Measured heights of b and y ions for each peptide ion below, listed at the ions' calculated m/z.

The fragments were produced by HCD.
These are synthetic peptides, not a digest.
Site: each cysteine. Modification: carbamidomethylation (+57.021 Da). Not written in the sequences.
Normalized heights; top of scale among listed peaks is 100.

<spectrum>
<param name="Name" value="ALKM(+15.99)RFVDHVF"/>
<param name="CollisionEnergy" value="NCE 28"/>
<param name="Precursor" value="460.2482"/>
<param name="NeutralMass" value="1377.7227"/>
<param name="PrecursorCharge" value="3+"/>
<m_z>166.09 185.13 265.15 402.21 460.24 489.27 533.76 557.79 597.81 607.33 654.35 977.52</m_z>
<y>27.0 7.0 14.0 3.0 75.0 12.0 5.0 100.0 24.0 11.0 4.0 2.0</y>
<ion>"y(1)" "b(2)" "y(2)" "y(3)" "y(7)(2+)" "b(8)(2+)" "y(8)(2+)" "b(9)(2+)" "y(9)(2+)" "b(10)(2+)" "y(10)(2+)" "b(8)"</ion>
</spectrum>

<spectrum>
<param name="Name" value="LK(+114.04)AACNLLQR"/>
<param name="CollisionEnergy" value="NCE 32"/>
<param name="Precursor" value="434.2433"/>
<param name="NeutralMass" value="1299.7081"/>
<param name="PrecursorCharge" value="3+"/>
<m_z>175.12 208.63 249.66 303.18 329.67 356.23 386.69 416.26 427.27 443.23 498.30 529.35 643.39 658.33 772.38 803.42 885.46</m_z>
<y>23.0 2.0 3.0 59.0 2.0 8.0 1.0 100.0 8.0 2.0 16.0 21.0 13.0 14.0 16.0 1.0 2.0</y>
<ion>"y(1)" "y(3)(2+)" "b(4)(2+)" "y(2)" "b(5)(2+)" "b(2)" "b(6)(2+)" "y(3)" "b(3)" "b(7)(2+)" "b(4)" "y(4)" "y(5)" "b(5)" "b(6)" "y(6)" "b(7)"</ion>
</spectrum>

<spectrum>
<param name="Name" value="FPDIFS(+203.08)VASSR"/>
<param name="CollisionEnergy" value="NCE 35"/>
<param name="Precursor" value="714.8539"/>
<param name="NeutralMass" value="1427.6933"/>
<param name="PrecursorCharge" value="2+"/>
<m_z>175.12 245.13 262.15 349.18 360.16 420.22 473.24 519.29 620.31 641.32 809.40 956.47 1069.55 1184.58 1281.63</m_z>
<y>28.0 31.0 11.0 22.0 100.0 56.0 46.0 43.0 10.0 12.0 22.0 38.0 16.0 30.0 7.0</y>
<ion>"y(1)" "b(2)" "y(2)" "y(3)" "b(3)" "y(4)" "b(4)" "y(5)" "b(5)" "y(10)(2+)" "y(6)" "y(7)" "y(8)" "y(9)" "y(10)"</ion>
</spectrum>

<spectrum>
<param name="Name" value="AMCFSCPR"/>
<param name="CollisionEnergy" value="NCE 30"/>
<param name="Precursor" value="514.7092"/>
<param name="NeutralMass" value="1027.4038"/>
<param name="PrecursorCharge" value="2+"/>
<m_z>175.12 203.08 272.17 363.12 413.67 432.20 479.19 519.23 666.30 826.33 957.37</m_z>
<y>4.0 14.0 14.0 13.0 23.0 11.0 3.0 61.0 72.0 100.0 2.0</y>
<ion>"y(1)" "b(2)" "y(2)" "b(3)" "y(6)(2+)" "y(3)" "y(7)(2+)" "y(4)" "y(5)" "y(6)" "y(7)"</ion>
</spectrum>

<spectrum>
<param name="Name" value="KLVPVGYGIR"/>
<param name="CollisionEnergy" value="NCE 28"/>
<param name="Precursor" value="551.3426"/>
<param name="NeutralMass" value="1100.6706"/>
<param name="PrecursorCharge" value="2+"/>
<m_z>175.12 242.19 341.25 381.22 430.75 565.31 664.38 761.43 860.50 973.58</m_z>
<y>1.0 6.0 36.0 8.0 8.0 4.0 3.0 100.0 25.0 14.0</y>
<ion>"y(1)" "b(2)" "b(3)" "y(7)(2+)" "y(8)(2+)" "y(5)" "y(6)" "y(7)" "y(8)" "y(9)"</ion>
</spectrum>

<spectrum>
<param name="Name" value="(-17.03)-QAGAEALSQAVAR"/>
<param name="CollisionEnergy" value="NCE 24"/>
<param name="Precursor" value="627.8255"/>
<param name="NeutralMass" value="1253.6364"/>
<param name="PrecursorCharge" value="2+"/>
<m_z>175.12 240.10 246.16 311.14 345.22 416.26 440.18 472.76 511.21 544.32 624.30 631.35 711.33 744.44 815.47 910.43 944.52 1009.49</m_z>
<y>9.0 2.0 27.0 39.0 12.0 14.0 52.0 3.0 78.0 17.0 25.0 100.0 6.0 62.0 61.0 19.0 17.0 3.0</y>
<ion>"y(1)" "b(3)" "y(2)" "b(4)" "y(3)" "y(4)" "b(5)" "y(9)(2+)" "b(6)" "y(5)" "b(7)" "y(6)" "b(8)" "y(7)" "y(8)" "b(10)" "y(9)" "b(11)"</ion>
</spectrum>

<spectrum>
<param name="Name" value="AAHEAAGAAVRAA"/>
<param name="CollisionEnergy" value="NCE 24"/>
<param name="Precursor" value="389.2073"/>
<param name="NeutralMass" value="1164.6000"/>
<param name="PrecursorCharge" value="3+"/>
<m_z>143.08 208.63 240.61 244.15 276.13 279.67 280.14 304.64 308.18 317.19 340.16 409.18 416.26 480.22 487.30 503.26 512.27 551.26 558.34 608.28 615.36 679.32 750.35</m_z>
<y>4.0 3.0 1.0 18.0 2.0 5.0 5.0 5.0 2.0 25.0 5.0 11.0 75.0 20.0 100.0 3.0 2.0 14.0 12.0 50.0 18.0 24.0 4.0</y>
<ion>"b(2)" "y(4)(2+)" "b(5)(2+)" "y(5)(2+)" "b(6)(2+)" "y(6)(2+)" "b(3)" "b(7)(2+)" "y(7)(2+)" "y(3)" "b(8)(2+)" "b(4)" "y(4)" "b(5)" "y(5)" "b(11)(2+)" "y(11)(2+)" "b(6)" "y(6)" "b(7)" "y(7)" "b(8)" "b(9)"</ion>
</spectrum>

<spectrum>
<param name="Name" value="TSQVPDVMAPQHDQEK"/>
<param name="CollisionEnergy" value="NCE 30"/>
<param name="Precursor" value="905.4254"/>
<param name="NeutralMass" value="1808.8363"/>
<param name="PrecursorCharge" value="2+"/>
<m_z>189.09 317.15 404.21 416.21 519.24 591.78 628.29 656.30 697.82 747.36 784.36 881.41 929.44 952.45 1083.49 1182.56 1297.58 1394.64 1493.71</m_z>
<y>2.0 42.0 2.0 19.0 4.0 3.0 1.0 13.0 32.0 6.0 1.0 59.0 1.0 24.0 19.0 11.0 4.0 100.0 4.0</y>
<ion>"b(2)" "b(3)" "y(3)" "b(4)" "y(4)" "y(10)(2+)" "b(6)" "y(5)" "y(12)(2+)" "y(13)(2+)" "y(6)" "y(7)" "b(9)" "y(8)" "y(9)" "y(10)" "y(11)" "y(12)" "y(13)"</ion>
</spectrum>

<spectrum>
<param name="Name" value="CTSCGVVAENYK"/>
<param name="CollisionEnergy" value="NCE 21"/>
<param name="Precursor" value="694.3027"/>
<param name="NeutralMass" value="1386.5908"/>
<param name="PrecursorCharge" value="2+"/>
<m_z>147.11 262.09 310.18 349.12 424.22 509.15 553.26 563.76 566.17 624.30 665.24 723.37 764.31 822.44 835.34 879.46 964.39 1039.49 1126.52 1227.57 1241.49</m_z>
<y>8.0 79.0 13.0 18.0 18.0 18.0 24.0 13.0 5.0 82.0 35.0 97.0 32.0 14.0 10.0 55.0 10.0 38.0 100.0 5.0 6.0</y>
<ion>"y(1)" "b(2)" "y(2)" "b(3)" "y(3)" "b(4)" "y(4)" "y(10)(2+)" "b(5)" "y(5)" "b(6)" "y(6)" "b(7)" "y(7)" "b(8)" "y(8)" "b(9)" "y(9)" "y(10)" "y(11)" "b(11)"</ion>
</spectrum>

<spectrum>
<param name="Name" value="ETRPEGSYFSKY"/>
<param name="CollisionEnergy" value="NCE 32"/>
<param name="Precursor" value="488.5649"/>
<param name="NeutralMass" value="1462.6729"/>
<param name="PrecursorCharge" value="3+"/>
<m_z>182.08 199.11 272.64 310.18 354.17 387.20 397.21 484.25 544.28 613.29 617.30 667.82 670.32 707.34 757.35 794.37 851.39 920.41</m_z>
<y>25.0 4.5 9.1 63.6 4.5 9.1 81.8 4.5 100.0 9.1 4.5 4.5 20.5 20.5 34.1 4.5 2.3 11.4</y>
<ion>"y(1)" "y(3)(2+)" "y(4)(2+)" "y(2)" "y(5)(2+)" "b(3)" "y(3)" "b(4)" "y(4)" "b(5)" "y(10)(2+)" "y(11)(2+)" "b(6)" "y(5)" "b(7)" "y(6)" "y(7)" "b(8)"</ion>
</spectrum>

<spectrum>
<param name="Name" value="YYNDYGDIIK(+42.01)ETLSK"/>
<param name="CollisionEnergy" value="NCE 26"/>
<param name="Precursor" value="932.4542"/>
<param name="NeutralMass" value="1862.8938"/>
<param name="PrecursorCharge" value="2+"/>
<m_z>147.11 234.14 327.13 347.23 441.18 448.28 556.20 577.32 654.86 719.27 747.42 769.39 776.29 850.92 860.51 891.32 973.59 1004.40 1088.62 1117.48 1145.64 1287.59 1308.70 1423.73 1537.77</m_z>
<y>5.0 21.0 43.0 12.0 16.0 28.0 44.0 29.0 3.0 10.0 58.0 6.0 3.0 3.0 51.0 7.0 23.0 6.0 19.0 4.0 100.0 3.0 37.0 25.0 32.0</y>
<ion>"y(1)" "y(2)" "b(2)" "y(3)" "b(3)" "y(4)" "b(4)" "y(5)" "y(11)(2+)" "b(5)" "y(6)" "y(13)(2+)" "b(6)" "y(14)(2+)" "y(7)" "b(7)" "y(8)" "b(8)" "y(9)" "b(9)" "y(10)" "b(10)" "y(11)" "y(12)" "y(13)"</ion>
</spectrum>